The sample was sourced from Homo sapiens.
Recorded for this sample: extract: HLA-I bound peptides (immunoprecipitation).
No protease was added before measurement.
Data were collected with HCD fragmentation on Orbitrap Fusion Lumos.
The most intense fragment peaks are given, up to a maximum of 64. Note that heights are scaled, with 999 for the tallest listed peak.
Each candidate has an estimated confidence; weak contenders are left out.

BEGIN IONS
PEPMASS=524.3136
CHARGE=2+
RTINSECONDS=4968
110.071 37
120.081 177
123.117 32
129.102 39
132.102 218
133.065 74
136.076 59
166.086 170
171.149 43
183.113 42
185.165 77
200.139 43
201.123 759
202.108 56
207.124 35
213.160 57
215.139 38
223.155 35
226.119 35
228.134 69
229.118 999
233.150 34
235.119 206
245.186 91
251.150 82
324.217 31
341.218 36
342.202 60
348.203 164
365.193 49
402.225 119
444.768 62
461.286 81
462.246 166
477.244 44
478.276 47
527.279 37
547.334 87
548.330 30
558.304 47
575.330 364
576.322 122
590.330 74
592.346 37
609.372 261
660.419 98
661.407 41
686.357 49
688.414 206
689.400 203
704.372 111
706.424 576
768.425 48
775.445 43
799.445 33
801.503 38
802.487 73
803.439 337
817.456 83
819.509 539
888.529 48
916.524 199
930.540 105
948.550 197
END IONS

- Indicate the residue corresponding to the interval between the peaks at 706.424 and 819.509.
  The difference is 113.085, which corresponds to leucine or isoleucine (L/I), residue mass 113.084.

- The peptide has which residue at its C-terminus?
  Leucine or isoleucine, written L/I.

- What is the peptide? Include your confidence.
  VELPHINLL (confidence 0.99)

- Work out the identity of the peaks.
  immonium H (110.07), y1 (132.10), int IN-CO (200.14), a2 (201.12), int PH-CO (207.12), int HI-CO (223.16), int IN (228.13), b2 (229.12), int PH (235.12), y2 (245.19), int HI (251.15), y3-H2O (341.22), b3 (342.20), int LPH (348.20), int HIN (365.19), b7++ (402.23), int LPHI (461.29), int PHIN (462.25), int ELPH (477.24), int HINL (478.28), b5-H2O (558.30), int PHINL (575.33), y5-NH3 (592.35), y5 (609.37), a6 (661.41), b6 (689.40), y6 (706.42), a7 (775.45), y7-NH3 (802.49), b7 (803.44), y7 (819.51), a8 (888.53), b8 (916.52), y8-H2O (930.54), y8 (948.55)

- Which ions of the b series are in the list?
  b2, b3, b6, b7 and b8.

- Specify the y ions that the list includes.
  y1, y2, y5, y6, y7 and y8.

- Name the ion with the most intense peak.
  Ion: b2. m/z: 229.118. Corresponds to the first 2 residues (VE), charge 1+.